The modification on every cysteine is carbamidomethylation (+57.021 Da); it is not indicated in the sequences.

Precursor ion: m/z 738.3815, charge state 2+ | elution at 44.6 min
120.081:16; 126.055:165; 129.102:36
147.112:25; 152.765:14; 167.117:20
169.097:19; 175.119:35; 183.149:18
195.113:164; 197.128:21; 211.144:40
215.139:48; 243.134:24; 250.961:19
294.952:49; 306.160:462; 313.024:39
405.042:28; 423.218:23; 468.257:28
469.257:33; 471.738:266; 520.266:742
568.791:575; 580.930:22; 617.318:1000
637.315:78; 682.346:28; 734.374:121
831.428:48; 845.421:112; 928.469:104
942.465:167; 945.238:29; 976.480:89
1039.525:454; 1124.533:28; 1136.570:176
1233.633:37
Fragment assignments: {"internal PP-CO": 167.117, "y1": 175.119, "internal IP-CO": 183.149, "internal PP": 195.113, "internal PV": 197.128, "internal IP": 211.144, "a2": 215.139, "b2": 243.134, "y2": 306.160, "y8++": 471.738, "y9++": 520.266, "y10++": 568.791, "y11++": 617.318, "internal PPVEVD": 637.315, "y7": 845.421, "y8": 942.465, "y9": 1039.525, "y10": 1136.570, "y11": 1233.633}
Peptide candidates:
- EIPPPPPVEVDMR (0.99)
PTMs: none; Precursor mass error: -0.4 ppm; Bonds covered: 7 of 12; Source protein: KN motif and ankyrin repeat domain-containing protein 4 (KANK4, Q5T7N3); Location: 309-321; Taxon: Homo sapiens; Residues the ladder does not order: E1-I2, P7-D11

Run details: The sample under study is from Homo sapiens. Spectra were acquired by HCD fragmentation.